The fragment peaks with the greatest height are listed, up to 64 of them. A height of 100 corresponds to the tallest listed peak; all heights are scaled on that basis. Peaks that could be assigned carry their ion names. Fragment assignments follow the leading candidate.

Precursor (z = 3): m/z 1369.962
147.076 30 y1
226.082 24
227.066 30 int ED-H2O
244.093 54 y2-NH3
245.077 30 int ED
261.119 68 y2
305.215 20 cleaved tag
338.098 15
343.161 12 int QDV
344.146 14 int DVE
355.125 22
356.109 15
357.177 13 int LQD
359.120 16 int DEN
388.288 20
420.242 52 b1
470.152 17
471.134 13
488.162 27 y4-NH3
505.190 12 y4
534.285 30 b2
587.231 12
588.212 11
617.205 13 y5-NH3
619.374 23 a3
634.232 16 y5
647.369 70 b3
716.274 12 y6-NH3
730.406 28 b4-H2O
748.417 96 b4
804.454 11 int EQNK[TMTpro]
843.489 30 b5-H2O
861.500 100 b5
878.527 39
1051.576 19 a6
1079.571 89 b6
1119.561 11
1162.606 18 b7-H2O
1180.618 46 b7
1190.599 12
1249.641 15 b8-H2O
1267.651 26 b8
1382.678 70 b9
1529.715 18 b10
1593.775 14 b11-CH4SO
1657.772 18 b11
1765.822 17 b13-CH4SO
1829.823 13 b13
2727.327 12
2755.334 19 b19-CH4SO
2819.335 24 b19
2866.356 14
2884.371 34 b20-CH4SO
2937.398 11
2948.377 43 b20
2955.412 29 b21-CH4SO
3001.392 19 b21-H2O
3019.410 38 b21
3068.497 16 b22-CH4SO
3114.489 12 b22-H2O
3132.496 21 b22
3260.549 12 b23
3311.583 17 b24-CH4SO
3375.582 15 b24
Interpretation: [TMTpro]-DNLTLW[Dioxidation]TSDM[Oxidation]QGDGEEQNK[TMTpro]EALQDVEDENQ
Confidence: highly likely, 90%
Formula: C156[13C]14H265N41[15N]4O70S | Calculated monoisotopic mass: 4106.8632 Da | Bond coverage: 22 of 29 | Source protein: 14-3-3 protein epsilon (Ywhae, P62260) | Protein positions: 226-255 | Taxon: Rattus norvegicus | Measured neutral mass: 4106.864 Da | Stretches of unproven order: G12-D13, G14-K19, D27-E28

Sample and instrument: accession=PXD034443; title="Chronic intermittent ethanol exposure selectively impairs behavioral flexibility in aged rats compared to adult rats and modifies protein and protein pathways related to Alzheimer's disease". In terms of species, the sample is from Rattus norvegicus. Sample details: material: hippocampus; time: aged (70 weeks old at start); tmt mix: ethanol gavage and water gavage rats; fraction: 12. Digestion of the proteins employed trypsin. Spectra were acquired on Q Exactive HF.